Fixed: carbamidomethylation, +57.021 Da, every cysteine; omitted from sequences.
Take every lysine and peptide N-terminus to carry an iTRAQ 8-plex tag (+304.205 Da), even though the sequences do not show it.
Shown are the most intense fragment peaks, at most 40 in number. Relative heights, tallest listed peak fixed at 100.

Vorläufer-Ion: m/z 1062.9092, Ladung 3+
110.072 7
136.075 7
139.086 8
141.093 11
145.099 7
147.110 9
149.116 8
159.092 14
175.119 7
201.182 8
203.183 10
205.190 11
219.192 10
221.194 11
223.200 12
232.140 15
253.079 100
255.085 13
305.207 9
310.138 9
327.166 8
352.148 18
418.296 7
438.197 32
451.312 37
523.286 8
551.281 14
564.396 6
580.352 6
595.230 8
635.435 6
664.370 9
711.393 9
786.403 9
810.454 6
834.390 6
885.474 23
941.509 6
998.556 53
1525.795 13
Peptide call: NYGFVLPPDQIIPTGEETFEALK
How sure: 90%
Molecular formula: C134[13C]14H228N32[15N]2O43
Explained intensity: 37%
Cleavages seen: 7 of 22
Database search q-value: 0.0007
Source protein: Carboxypeptidase B (C7M84_024973, A0A3R7SYN4)
Protein positions: 194-216
Protein's organism: Penaeus vannamei
Neutral mass: 3185.706 Da
Residues the ladder does not order: N1-F4, P7-I12, P13-E20
Fragment assignments: {"998.556": "b6", "451.312": "y1", "438.197": "internal PPDQ", "885.474": "b5", "551.281": "internal PPDQI", "1525.795": "y11", "786.403": "b4", "310.138": "internal PPD", "136.075": "Imm-Y", "564.396": "y2", "635.435": "y3"}

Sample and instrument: Organism: Penaeus vannamei. The sample: material: hepatopancreas; treatment: white spot syndrome virus infection; time: 12 h post infection. The protease here was trypsin. The spectra were recorded on Q Exactive HF.